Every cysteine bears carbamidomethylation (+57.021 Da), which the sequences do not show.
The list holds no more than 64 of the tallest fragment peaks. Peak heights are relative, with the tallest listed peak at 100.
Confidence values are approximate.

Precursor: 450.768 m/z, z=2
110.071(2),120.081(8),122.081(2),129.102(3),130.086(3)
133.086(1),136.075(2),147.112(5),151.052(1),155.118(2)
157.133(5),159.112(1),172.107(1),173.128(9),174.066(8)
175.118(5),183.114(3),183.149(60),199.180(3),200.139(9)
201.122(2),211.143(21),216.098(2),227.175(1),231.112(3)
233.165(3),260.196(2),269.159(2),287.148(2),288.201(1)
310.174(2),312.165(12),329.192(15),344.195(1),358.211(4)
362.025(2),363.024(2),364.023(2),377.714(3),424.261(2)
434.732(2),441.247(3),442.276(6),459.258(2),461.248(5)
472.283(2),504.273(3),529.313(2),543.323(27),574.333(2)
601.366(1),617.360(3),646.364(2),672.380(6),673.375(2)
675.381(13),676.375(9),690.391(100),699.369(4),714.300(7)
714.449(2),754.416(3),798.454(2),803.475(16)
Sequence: PIFTIPGR
Chance of being right: 0.99
Monoisotopic mass: 899.5229 Da | Share of listed intensity explained: 64% | Backbone bonds with an ion: 6 of 7 | Protein: ATP-dependent RNA helicase DHX8 (DHX8, Q14562) | Protein positions: 733-740 | Protein's organism: Homo sapiens | Neutral mass: 899.521 Da | Stretches of unproven order: P6-G7
Labelled peaks:
immonium F 120.081
y1 175.118
a2 183.149
b2 211.143
y3-NH3 312.165
y3 329.192
b3 358.211
b4-H2O 441.247
y4 442.276
b4 459.258
y5 543.323
y6-H2O 672.380
y6 690.391
y7 803.475

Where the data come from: Source species: Homo sapiens. Precursors were fragmented using HCD.